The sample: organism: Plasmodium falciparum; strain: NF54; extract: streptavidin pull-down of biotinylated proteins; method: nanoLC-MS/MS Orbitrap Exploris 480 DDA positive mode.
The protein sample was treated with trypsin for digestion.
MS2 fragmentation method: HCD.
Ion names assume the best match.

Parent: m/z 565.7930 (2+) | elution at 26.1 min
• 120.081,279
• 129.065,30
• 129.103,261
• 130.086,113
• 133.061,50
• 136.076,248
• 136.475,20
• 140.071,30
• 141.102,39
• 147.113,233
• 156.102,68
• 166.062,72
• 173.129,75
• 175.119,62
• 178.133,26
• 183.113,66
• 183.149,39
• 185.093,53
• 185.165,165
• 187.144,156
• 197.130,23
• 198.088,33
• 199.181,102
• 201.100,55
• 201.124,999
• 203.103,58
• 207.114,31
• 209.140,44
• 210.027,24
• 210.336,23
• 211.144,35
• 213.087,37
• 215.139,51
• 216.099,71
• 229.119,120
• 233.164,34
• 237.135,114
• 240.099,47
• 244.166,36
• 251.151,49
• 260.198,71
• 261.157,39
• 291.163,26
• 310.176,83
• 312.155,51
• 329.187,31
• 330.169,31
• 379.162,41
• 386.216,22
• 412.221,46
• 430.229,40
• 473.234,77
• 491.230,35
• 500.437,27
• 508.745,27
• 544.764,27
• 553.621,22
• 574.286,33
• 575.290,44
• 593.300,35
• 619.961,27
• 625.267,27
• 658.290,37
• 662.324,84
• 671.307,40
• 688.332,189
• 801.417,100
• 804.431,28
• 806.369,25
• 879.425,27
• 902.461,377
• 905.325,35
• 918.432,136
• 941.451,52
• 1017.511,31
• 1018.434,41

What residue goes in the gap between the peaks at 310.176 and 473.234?
The gap is 163.058, which matches tyrosine (Y), residue mass 163.063.

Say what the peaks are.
{"147.11": "y1", "310.18": "y2", "473.23": "y3", "574.29": "y4", "688.33": "y5", "801.42": "y6", "902.46": "y7", "229.12": "b2", "330.17": "b3", "129.10": "y1-H2O", "130.09": "y1-NH3", "671.31": "y5-NH3", "312.16": "b3-H2O", "201.12": "a2", "187.14": "internal-IT-CO", "197.13": "internal-IT-H2O", "198.09": "internal-NT-H2O", "215.14": "internal-IT", "216.10": "internal-NT", "379.16": "internal-NTY", "430.23": "internal-TINT", "136.08": "immonium Y"}

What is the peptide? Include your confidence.
DITINTYYK
P(correct): 0.99
Other contenders: n/a

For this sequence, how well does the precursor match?
The expected m/z is 565.7900, making the error +5.2 ppm.

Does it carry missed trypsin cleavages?
No, none.

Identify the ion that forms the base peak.
At m/z 201.124: a2, corresponding to the first 2 residues (DI), charge 1+, minus CO.